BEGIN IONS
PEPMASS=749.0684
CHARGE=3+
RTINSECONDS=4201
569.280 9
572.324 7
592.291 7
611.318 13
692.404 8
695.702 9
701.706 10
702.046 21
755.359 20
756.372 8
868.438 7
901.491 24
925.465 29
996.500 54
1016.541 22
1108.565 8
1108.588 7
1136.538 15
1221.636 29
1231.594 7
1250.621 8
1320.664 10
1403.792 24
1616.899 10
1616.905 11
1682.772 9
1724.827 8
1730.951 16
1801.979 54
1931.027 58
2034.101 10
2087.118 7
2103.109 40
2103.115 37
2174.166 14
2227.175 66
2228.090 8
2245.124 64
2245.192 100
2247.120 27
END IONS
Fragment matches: 572.324: y11++ | 1403.792: y13 | 1616.899: y15 | 1730.951: y16 | 1801.979: y17 | 901.491: y17++ | 1931.027: y18 | 1016.541: y19++ | 2103.109: y20 | 701.706: y20+++ | 2174.166: y21 | 2245.192: parent | 702.046: y20+++ 13C
Best hit: AAATEANNVFLSPAK[+57.0215]LAEATAK
P(correct): 35%

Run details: Enzymatic digestion was performed using trypsin. Instrument: timsTOF HT.